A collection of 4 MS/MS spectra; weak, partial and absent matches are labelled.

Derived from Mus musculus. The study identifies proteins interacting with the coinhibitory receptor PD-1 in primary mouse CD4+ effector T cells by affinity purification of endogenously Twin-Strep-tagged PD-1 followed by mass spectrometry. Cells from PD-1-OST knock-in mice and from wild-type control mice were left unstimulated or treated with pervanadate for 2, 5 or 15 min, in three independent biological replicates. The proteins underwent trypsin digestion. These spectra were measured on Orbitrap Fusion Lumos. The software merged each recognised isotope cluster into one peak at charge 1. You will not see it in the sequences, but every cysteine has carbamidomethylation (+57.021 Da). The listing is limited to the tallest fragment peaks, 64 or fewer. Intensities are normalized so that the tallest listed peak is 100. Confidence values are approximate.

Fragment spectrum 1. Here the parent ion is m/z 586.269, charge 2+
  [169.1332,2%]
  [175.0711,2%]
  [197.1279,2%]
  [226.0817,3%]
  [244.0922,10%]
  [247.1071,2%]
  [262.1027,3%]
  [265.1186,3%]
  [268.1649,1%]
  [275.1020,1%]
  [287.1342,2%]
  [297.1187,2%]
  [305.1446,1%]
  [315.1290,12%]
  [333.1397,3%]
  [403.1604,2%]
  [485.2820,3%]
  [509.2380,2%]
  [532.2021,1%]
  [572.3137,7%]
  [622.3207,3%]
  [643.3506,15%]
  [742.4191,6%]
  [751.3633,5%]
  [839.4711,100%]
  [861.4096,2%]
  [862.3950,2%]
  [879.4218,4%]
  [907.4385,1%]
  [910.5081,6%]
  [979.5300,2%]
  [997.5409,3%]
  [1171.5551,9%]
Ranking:
* EYQELM(ox)NTK	highly likely
Formula: C49H78N12O19S; Cleavages seen: 4 of 8; Precursor neutral mass: 1170.523 Da
Marked peaks:
* 265.1186 = a2+
* 275.1020 = b2-H2O+
* 403.1604 = b3-H2O+
* 509.2380 = y4+
* 532.2021 = b4-H2O+
* 622.3207 = y5+
* 751.3633 = y6+
* 861.4096 = y7-H2O+
* 862.3950 = y7-NH3+
* 879.4218 = y7+

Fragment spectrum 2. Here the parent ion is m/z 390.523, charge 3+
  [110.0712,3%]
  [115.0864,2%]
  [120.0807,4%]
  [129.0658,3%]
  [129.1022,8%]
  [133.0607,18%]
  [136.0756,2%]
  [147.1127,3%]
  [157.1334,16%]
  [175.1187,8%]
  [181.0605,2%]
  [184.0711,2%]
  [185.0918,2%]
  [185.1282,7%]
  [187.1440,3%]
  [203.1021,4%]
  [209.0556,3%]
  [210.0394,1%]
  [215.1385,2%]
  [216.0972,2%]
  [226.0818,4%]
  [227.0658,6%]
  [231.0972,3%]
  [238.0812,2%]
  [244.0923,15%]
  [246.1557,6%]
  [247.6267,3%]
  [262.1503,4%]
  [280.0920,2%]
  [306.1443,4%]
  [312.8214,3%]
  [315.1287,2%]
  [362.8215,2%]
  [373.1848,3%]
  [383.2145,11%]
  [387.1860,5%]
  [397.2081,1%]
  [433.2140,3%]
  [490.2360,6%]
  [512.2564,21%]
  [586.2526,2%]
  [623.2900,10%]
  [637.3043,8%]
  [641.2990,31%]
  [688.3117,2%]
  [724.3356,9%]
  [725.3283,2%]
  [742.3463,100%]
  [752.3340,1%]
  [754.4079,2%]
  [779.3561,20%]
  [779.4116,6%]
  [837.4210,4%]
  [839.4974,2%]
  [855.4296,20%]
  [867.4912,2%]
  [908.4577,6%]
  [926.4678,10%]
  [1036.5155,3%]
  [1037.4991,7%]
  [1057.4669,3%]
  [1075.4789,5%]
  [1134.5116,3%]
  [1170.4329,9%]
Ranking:
* DQALTEEHAR	almost certain
Formula: C47H76N16O19; Cleavages seen: 8 of 9; Precursor neutral mass: 1168.547 Da
Marked peaks:
* 110.0712 = H immonium
* 157.1334 = internal AL-CO
* 175.1187 = y1+
* 185.1282 = internal AL
* 187.1440 = internal LT-CO
* 203.1021 = internal TE-CO
* 215.1385 = internal LT
* 216.0972 = a2+
* 226.0818 = b2-H2O+
* 227.0658 = b2-NH3+
* 231.0972 = internal TE
* 244.0923 = b2+
* 246.1557 = y2+
* 247.6267 = y4-H2O++
* 315.1287 = b3+
* 383.2145 = y3+
* 512.2564 = y4+
* 623.2900 = y5-H2O+
* 641.2990 = y5+
* 724.3356 = y6-H2O+
* 742.3463 = y6+
* 837.4210 = y7-H2O+
* 855.4296 = y7+
* 908.4577 = y8-H2O+
* 926.4678 = y8+
* 1036.5155 = y9-H2O+
* 1037.4991 = y9-NH3+

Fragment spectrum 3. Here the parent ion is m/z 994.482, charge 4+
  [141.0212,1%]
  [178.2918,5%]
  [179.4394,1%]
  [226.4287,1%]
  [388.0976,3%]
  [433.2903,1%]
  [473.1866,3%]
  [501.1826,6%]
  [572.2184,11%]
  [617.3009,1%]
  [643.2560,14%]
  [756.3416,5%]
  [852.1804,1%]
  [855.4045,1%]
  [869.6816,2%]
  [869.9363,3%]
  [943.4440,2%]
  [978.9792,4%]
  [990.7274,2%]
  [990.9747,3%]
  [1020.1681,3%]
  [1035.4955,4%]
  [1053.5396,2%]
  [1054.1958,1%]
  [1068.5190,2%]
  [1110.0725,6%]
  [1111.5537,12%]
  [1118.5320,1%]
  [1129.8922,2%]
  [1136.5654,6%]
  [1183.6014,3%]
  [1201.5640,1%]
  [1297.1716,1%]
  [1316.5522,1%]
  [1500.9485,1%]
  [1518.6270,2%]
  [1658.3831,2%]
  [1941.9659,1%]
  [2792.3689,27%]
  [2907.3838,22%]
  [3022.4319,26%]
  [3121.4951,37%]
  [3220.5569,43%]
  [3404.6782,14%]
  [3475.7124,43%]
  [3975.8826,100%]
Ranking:
* (ac)-DDDIAALVVDNGSGM(ox)CKAGFAGDDAPRAVFPSIVGRPR	about even
Precursor neutral mass: 3973.899 Da
Marked peaks:
* 388.0976 = b3+
* 473.1866 = a4+
* 501.1826 = b4+
* 572.2184 = b5+
* 643.2560 = b6+
* 756.3416 = b7+
* 855.4045 = b8+
* 1111.5537 = y32+++
* 2792.3689 = y27+

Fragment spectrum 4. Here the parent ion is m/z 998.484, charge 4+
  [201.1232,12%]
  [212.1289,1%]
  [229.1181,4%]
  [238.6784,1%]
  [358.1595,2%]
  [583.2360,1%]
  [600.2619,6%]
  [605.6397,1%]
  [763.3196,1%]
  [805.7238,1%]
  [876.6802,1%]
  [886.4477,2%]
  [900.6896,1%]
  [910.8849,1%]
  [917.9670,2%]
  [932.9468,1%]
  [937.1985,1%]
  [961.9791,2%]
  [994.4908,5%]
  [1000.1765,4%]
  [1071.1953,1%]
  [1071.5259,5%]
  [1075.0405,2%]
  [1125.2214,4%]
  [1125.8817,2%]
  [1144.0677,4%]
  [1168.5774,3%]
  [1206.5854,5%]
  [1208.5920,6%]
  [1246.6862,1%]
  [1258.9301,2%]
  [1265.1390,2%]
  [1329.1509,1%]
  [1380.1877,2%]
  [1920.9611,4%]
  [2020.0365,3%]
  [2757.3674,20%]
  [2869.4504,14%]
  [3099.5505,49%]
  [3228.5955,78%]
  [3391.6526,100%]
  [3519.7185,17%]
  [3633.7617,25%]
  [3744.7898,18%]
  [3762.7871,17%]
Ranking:
* DIENQYETQITQIEHEVSSSGQEVQSSAKEVTQLR	highly likely
Formula: C166H268N48O66; Cleavages seen: 13 of 34; Precursor neutral mass: 3989.907 Da
Marked peaks:
* 201.1232 = a2+
* 229.1181 = b2+
* 358.1595 = b3+
* 583.2360 = b5-NH3+
* 600.2619 = b5+
* 763.3196 = b6+
* 805.7238 = y22+++
* 1000.1765 = y27+++
* 1075.0405 = y20++
* 1246.6862 = y11+
* 1920.9611 = y18+
* 2020.0365 = y19+
* 2757.3674 = y25+
* 3099.5505 = y28+
* 3228.5955 = y29+
* 3391.6526 = y30+
* 3519.7185 = y31+
* 3633.7617 = y32+
* 3744.7898 = y33-H2O+
* 3762.7871 = y33+